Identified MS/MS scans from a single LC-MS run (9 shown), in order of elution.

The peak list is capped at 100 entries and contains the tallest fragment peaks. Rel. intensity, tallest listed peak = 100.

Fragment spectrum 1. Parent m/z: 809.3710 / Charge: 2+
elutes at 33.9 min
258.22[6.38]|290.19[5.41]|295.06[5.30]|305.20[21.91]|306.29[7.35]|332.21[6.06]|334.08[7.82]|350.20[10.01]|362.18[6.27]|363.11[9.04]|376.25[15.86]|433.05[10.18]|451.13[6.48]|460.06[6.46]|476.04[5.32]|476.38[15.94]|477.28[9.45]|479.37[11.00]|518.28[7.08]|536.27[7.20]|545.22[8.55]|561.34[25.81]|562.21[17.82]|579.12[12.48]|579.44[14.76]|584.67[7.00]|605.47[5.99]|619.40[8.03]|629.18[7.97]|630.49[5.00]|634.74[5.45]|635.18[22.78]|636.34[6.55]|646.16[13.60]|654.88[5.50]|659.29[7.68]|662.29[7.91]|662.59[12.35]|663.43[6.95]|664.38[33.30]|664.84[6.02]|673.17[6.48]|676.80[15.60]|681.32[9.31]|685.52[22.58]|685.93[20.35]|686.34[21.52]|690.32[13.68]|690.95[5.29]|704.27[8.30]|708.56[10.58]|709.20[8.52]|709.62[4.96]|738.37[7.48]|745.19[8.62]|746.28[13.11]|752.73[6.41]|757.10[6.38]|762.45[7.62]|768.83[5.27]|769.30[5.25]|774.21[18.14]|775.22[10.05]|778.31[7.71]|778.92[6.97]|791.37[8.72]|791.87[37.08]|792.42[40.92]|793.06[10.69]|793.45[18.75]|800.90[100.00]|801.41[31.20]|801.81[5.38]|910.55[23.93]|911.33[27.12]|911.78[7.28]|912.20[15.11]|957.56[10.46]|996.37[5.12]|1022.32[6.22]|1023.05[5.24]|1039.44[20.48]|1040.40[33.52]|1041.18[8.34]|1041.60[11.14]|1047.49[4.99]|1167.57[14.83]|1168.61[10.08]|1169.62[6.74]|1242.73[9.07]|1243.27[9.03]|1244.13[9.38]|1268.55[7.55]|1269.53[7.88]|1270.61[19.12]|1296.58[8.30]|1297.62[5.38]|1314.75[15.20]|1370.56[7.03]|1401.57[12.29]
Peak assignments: y3 +SAK (305.20); y4 +A (376.25); y7 +TNA (662.29); y9 +TM(+15.99) (910.55); y11 +QE (1167.57); y12 +T (1268.55); y13(2+) +T (685.52); b3 +TFT (350.20); b4 +T (451.13); b5 +Q (579.44); b3-H2O (332.21); b6-H2O (690.32); b9-NH3 (1040.40); b12-NH3 (1296.58); y6 or b5-H2O (561.34); b7-H2O or y8-H2O (791.37); b7-NH3 or y8-NH3 (792.42); y10 or b9-H2O (1039.44); y11 isotope (1168.61); b12-NH3 isotope (1297.62)
Ranked matches:
1. TFTTQETM(+15.99)TNAASAK	very high
Monoisotopic mass: 1616.7352 Da
Precursor mass error: -4.8 ppm
Share of listed intensity explained: 26%
Protein match: Glucose-6-phosphate isomerase (AB1Y20_002933, A0AB34JAH5)

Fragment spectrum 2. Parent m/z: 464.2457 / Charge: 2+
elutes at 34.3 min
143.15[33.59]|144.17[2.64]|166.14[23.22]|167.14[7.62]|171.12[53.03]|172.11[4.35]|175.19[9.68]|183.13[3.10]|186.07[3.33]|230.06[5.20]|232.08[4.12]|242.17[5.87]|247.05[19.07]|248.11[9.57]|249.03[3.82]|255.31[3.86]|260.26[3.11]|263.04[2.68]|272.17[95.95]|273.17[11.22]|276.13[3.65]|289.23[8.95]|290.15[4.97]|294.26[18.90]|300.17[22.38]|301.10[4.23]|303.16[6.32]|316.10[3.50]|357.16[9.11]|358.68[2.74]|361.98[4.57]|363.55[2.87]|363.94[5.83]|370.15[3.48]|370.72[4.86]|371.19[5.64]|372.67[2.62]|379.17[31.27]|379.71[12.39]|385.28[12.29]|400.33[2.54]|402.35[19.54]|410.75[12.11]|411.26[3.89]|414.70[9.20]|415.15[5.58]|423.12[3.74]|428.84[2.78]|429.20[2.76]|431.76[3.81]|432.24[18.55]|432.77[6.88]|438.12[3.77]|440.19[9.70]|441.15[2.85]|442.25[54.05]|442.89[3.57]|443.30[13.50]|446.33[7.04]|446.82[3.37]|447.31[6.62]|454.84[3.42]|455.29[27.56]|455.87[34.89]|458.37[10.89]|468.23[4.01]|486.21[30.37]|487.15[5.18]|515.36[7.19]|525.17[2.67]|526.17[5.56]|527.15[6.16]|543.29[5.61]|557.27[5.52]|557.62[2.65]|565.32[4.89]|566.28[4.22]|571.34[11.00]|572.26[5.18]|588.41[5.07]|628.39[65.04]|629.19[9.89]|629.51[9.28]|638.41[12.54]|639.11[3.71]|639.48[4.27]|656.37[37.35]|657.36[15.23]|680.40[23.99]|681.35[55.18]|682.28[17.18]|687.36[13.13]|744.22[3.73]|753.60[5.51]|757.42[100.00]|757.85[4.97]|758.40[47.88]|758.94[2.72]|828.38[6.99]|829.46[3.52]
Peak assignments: y1 +R (175.19); y3 +LP (385.28); y4 +G (442.25); y5 +E (571.34); y6 +G (628.39); y7 +E (757.42); y7(2+) (379.17); b2 +AV (171.12); b3 +E (300.17); b4 +G (357.16); b5 +E (486.21); b6 +G (543.29); b7 +L (656.37); b5-H2O (468.23); b7-H2O (638.41); a2 (143.15); y2 or a3 (272.17); prec-H2O(2+) (455.29); b5 isotope (487.15); y5 isotope (572.26); y6 isotope (629.19); b7 isotope (657.36)
Ranked matches:
1. AVEGEGLPR	very high
Monoisotopic mass: 926.4821 Da
Precursor mass error: -5.7 ppm
Share of listed intensity explained: 50%
Protein match: J domain-containing protein (AB1Y20_005805, A0AB34J317)

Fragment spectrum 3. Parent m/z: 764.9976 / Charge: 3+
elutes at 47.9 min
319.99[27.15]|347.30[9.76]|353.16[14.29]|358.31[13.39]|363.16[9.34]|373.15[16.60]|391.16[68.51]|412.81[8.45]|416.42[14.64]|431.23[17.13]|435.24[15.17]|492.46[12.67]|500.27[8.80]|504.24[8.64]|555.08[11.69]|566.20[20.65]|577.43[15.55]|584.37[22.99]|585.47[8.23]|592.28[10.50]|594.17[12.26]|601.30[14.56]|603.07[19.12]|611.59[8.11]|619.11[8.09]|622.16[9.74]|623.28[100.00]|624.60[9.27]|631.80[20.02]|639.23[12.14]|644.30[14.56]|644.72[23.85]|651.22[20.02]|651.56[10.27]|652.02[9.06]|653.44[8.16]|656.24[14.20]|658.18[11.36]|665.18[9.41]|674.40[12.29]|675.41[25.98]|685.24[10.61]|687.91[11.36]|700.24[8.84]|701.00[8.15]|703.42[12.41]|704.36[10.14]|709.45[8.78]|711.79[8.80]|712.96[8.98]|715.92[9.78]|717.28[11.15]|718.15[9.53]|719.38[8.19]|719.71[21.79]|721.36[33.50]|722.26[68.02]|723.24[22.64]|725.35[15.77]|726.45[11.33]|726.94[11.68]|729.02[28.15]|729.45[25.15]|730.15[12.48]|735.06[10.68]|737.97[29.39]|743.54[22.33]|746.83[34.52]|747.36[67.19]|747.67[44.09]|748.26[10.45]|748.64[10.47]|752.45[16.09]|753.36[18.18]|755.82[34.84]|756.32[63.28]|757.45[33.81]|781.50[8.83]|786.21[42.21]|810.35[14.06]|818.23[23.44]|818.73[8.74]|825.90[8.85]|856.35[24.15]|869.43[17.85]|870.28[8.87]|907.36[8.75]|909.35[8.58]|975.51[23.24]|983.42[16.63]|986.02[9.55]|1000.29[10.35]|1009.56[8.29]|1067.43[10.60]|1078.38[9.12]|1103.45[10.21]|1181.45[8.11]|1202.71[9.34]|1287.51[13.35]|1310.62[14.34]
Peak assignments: y4 (566.20); y5 +G (623.28); y6 +V (722.26); y7 +M(+15.99) (869.43); y8 +N (983.42); b5 (644.30); b7 +PD (856.35); b9 +PN (1067.43); b10 +N (1181.45); b11 +E (1310.62); b12(2+) +N (712.96); b13(2+) +M(+15.99) (786.21); y6 isotope (723.24); y7 isotope (870.28)
Ranked matches:
1. YLTEHPDPNNENM(+15.99)VGYNNR	very high
Monoisotopic mass: 2291.9866 Da
Precursor mass error: -6.8 ppm
Share of listed intensity explained: 21%
Protein match: MPN domain-containing protein (AB1Y20_013004, A0AB34IJZ9)

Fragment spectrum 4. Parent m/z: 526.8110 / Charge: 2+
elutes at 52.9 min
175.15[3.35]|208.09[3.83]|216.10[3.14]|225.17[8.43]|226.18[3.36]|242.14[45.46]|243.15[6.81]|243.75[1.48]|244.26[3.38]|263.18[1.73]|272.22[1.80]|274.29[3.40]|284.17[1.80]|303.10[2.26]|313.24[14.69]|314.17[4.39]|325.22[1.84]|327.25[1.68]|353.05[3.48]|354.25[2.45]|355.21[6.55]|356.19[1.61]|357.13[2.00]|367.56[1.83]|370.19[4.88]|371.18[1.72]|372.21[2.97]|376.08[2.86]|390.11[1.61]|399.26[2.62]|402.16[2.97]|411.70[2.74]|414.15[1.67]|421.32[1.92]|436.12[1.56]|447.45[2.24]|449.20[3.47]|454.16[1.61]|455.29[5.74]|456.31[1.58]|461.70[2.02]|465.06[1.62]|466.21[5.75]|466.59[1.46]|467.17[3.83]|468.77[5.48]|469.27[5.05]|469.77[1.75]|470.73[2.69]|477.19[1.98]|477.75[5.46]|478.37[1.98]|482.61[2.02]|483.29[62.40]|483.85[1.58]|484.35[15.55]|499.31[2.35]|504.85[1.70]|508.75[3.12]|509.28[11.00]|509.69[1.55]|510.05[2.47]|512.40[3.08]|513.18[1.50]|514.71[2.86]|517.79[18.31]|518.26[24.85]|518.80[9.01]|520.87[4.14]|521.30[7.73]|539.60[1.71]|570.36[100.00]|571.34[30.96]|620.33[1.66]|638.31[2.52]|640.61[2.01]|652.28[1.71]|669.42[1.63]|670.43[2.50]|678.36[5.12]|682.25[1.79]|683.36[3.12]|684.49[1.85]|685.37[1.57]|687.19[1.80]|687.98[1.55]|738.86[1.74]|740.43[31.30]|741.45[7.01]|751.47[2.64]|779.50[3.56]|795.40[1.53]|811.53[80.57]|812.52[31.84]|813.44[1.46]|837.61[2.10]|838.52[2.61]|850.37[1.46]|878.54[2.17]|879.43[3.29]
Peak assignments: y1 +R (175.15); y2 +V (274.29); y4 +GA (402.16); y6 +PA (570.36); y7 +L (683.36); y8 +G (740.43); y9 +A (811.53); b2 +LQ (242.14); b3 +A (313.24); b4 +G (370.19); b5 +L (483.29); b9 (779.50); b10 +V (878.54); b2-NH3 (225.17); b5-NH3 (466.21); a9 (751.47); prec-H2O(2+) (517.79); b4 isotope (371.18); y6 isotope (571.34); y8 isotope (741.45); y9 isotope (812.52)
Ranked matches:
1. LQAGLPAGAVR	very high
Monoisotopic mass: 1051.6138 Da
Precursor mass error: -6.1 ppm
Share of listed intensity explained: 64%
Protein match: Aminotransferase class V domain-containing protein (AB1Y20_001122, A0AB34KAI8)

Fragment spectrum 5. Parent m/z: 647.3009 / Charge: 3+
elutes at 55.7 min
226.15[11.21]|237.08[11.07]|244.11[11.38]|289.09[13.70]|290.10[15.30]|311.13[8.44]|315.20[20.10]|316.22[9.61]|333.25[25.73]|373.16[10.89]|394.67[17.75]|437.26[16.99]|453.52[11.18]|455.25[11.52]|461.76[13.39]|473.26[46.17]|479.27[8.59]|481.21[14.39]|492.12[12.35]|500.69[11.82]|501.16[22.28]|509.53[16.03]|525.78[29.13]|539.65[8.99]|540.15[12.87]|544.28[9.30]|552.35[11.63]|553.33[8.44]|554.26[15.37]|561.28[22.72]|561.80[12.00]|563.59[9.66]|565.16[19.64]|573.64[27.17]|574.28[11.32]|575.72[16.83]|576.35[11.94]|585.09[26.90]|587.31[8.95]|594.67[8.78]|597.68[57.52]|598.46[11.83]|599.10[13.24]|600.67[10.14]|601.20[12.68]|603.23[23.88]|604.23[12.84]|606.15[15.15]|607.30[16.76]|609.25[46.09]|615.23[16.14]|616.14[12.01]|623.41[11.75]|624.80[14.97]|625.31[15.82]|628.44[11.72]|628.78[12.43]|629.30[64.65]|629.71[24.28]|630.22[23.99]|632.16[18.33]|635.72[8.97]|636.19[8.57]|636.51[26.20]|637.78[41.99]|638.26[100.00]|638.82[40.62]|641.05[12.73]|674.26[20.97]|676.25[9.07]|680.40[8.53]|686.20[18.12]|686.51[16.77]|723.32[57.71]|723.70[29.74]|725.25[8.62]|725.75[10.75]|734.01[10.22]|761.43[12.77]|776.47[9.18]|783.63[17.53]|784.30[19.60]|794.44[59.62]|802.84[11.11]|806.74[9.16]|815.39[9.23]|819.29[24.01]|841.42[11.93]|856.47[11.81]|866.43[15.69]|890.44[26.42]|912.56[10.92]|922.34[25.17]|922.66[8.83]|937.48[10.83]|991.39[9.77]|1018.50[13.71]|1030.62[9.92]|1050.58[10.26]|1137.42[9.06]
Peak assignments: y5 (473.26); y6 +Y (636.51); y7 +S (723.32); y8 +A (794.44); y9 +Q (922.34); y9(2+) (461.76); y10 +Q (1050.58); y10(2+) (525.78); y11(2+) +A (561.28); b2 +DK (244.11); b7 (819.29); b8 +A (890.44); b9 +Q (1018.50); b2-H2O (226.15); b11(2+) or y17(3+) (609.25)
Ranked matches:
1. DKNMC(+57.02)GLAQQASYPTGAK	very high
Monoisotopic mass: 1938.8928 Da
Precursor mass error: -6.1 ppm
Share of listed intensity explained: 23%
Protein match: Uncharacterized protein (AB1Y20_008652, A0AB34IRS2)

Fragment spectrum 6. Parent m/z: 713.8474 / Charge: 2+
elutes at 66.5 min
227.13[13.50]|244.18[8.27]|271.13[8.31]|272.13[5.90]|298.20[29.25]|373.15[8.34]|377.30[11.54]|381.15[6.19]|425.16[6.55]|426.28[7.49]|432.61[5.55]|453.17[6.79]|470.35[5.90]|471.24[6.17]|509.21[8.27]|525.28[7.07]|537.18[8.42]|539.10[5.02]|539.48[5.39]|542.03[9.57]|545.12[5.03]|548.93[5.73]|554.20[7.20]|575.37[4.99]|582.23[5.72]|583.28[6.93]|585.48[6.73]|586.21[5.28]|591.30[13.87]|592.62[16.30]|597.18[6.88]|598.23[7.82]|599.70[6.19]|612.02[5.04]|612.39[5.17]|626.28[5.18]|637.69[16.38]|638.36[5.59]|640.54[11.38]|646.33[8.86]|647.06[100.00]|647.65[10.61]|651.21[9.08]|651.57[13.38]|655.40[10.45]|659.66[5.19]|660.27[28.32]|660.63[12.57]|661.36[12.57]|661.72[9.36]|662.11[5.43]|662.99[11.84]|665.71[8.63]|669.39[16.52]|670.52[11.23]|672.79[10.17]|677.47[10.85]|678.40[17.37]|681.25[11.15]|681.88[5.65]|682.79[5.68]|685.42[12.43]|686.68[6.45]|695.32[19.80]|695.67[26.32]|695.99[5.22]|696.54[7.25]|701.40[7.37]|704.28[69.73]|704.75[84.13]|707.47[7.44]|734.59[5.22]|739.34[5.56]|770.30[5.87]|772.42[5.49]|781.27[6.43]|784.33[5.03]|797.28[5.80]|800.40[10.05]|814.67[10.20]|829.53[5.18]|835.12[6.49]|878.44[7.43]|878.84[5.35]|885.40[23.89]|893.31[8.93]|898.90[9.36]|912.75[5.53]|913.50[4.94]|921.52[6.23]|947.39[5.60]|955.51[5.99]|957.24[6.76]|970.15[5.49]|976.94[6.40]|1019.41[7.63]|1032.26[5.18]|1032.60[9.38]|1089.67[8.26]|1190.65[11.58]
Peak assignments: y5 (542.03); b5 (525.28); b6 +T (626.28); b9 +STA (885.40); b10 +F (1032.60); b11 +G (1089.67); b12 +T (1190.65); b7-H2O (695.32); b8-NH3 (797.28); prec-H2O(2+) (704.75)
Ranked matches:
1. KPNGQTSTAFGTFA	very high
Monoisotopic mass: 1425.6888 Da
Precursor mass error: -6.0 ppm
Share of listed intensity explained: 17%
Protein match: ODAD1 central coiled coil region domain-containing protein (AB1Y20_016519, A0AB34ICV5)

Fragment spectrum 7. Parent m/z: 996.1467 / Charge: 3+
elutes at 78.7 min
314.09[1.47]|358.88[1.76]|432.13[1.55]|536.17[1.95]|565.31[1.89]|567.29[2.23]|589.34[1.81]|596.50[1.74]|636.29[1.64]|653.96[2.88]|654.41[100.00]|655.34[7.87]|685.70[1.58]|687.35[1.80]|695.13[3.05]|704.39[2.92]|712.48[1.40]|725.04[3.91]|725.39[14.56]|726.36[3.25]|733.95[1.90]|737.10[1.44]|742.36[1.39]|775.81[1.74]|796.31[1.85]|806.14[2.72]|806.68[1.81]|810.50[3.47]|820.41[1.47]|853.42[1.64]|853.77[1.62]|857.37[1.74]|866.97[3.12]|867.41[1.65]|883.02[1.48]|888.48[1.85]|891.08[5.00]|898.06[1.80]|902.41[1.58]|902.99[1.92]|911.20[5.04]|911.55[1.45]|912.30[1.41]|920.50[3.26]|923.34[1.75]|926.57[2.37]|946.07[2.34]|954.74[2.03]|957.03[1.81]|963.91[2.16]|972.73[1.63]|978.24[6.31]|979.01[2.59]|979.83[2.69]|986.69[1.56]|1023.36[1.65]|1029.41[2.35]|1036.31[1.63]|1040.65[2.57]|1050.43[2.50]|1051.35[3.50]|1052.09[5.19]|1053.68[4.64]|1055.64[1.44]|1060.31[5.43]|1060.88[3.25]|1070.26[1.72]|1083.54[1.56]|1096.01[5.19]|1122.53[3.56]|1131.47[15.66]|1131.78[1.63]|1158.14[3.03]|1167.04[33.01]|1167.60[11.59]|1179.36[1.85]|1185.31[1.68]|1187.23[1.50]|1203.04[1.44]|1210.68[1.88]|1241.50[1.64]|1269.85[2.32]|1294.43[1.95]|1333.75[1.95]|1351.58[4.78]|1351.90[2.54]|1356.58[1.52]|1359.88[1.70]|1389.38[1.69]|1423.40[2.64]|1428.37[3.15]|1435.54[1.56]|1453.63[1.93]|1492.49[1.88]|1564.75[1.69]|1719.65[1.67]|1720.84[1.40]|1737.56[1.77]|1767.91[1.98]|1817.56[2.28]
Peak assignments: y6 (654.41); y7 +A (725.39); b15 (1351.58); b24(2+) (1096.01); b25(2+) +A (1131.47); b26(2+) +A (1167.04); y10-H2O (920.50); b25-H2O(2+) (1122.53); b26-H2O(2+) (1158.14); y6 isotope (655.34); y7 isotope (726.36)
Ranked matches:
1. AADGVAENESPPAAAAPEAEVTAAAAPPTSPR	high
Monoisotopic mass: 2985.4316 Da
Precursor mass error: -4.5 ppm
Share of listed intensity explained: 48%
Protein match: FCP1 homology domain-containing protein (AB1Y20_010666, A0AB34IS25)

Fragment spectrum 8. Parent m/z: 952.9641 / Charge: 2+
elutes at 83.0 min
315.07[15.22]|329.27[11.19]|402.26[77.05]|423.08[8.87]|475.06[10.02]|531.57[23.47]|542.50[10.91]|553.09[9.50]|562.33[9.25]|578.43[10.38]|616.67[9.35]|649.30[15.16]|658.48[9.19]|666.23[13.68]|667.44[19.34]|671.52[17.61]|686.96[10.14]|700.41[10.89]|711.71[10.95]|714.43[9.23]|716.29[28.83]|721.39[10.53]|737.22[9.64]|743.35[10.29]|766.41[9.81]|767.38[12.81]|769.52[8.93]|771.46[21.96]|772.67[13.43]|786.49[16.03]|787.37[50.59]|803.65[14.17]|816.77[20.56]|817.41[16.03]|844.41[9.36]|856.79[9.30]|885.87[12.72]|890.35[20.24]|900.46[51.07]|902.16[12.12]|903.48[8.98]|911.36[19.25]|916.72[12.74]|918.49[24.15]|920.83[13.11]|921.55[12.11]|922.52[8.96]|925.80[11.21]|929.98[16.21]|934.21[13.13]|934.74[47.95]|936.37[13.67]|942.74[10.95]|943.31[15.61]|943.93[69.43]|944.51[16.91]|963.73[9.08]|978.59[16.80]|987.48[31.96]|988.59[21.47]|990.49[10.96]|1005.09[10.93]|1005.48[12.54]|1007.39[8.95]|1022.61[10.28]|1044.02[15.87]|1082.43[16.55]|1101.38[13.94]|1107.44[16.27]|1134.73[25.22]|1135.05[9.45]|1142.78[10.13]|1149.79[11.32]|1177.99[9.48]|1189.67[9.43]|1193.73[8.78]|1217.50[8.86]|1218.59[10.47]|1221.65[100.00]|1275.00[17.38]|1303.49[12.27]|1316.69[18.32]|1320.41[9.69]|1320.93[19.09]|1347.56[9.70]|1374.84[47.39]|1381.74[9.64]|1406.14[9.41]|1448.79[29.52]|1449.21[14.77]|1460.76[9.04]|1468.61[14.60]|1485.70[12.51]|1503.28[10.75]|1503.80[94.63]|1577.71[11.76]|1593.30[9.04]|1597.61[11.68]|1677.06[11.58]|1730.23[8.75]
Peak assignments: y4 (402.26); y7 +NAE (716.29); y8 +A (787.37); y9 +L (900.46); y10 +S (987.48); y11 +F (1134.73); y12 +S (1221.65); y14 +QV (1448.79); y15 +E (1577.71); y16 +V (1677.06); b7 (771.46); b8 +F (918.49); b9 +S (1005.48); b11 +LA (1189.67); b13 +NA (1374.84); b14 +E (1503.80); b6-H2O (666.23); b6-NH3 (667.44); b14-H2O (1485.70); a7 (743.35); prec-H2O(2+) (943.93); y10 isotope (988.59)
Ranked matches:
1. NNVEQVSFSLANAEPSAK	very high
Monoisotopic mass: 1903.9276 Da
Precursor mass error: -7.3 ppm
Share of listed intensity explained: 44%
Protein match: WW domain-containing protein (AB1Y20_016021, A0AB34K2Q3)

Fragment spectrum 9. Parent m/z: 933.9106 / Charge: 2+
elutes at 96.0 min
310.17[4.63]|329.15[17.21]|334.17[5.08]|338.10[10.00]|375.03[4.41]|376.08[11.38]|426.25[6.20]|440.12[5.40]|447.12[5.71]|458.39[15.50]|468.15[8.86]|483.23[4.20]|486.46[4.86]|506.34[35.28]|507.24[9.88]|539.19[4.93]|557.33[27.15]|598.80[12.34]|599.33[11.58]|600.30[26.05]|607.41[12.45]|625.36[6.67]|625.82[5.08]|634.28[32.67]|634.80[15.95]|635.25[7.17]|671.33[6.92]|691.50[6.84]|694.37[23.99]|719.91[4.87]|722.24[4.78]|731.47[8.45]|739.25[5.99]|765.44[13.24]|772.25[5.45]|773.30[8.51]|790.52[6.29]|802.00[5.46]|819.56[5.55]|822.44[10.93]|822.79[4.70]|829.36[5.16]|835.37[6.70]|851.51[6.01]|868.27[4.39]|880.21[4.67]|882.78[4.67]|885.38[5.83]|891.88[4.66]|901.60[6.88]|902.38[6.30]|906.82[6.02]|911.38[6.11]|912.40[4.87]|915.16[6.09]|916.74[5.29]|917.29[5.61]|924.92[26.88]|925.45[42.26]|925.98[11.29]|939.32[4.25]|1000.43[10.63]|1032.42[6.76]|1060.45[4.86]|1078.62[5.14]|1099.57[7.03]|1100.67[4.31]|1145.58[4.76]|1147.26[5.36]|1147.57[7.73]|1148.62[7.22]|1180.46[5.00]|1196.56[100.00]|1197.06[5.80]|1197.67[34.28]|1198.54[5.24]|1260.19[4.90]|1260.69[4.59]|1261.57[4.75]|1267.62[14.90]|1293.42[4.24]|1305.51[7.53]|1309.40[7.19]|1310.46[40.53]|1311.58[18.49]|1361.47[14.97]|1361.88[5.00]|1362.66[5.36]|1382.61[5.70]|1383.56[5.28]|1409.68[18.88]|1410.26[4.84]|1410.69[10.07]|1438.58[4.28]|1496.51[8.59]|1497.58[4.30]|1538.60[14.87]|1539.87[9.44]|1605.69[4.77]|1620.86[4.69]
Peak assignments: y4 (506.34); y5 +T (607.41); y7 +YD (885.38); y8 +M(+15.99) (1032.42); y9 +D (1147.57); y10 +Y (1310.46); y11 +V (1409.68); b5 (458.39); b6 +V (557.33); b8 +YD (835.37); b10 +M(+15.99)Y (1145.58); b11 +D (1260.69); b12 +T (1361.47); b14 +PF (1605.69); prec-H2O(2+) (924.92); y4 isotope (507.24); y10 isotope (1311.58)
Ranked matches:
1. IDAASVYDM(+15.99)YDTPFSR	very high
Monoisotopic mass: 1865.8142 Da
Precursor mass error: -4.0 ppm
Share of listed intensity explained: 25%
Protein match: Heterokaryon incompatibility domain-containing protein (AB1Y20_018942, A0AB34JPV5)

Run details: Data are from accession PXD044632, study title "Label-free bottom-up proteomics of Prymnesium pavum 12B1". Sampled organism(s): Prymnesium parvum. Sample conditions: strain: 12B1; material: lyophilized cell pellet; extract: tryptic peptides (urea/SDS lysate). Enzyme: trypsin. Spectra from Orbitrap Fusion, fragmentation method CID. Fragment masses are of low resolution, good to about 0.5 m/z.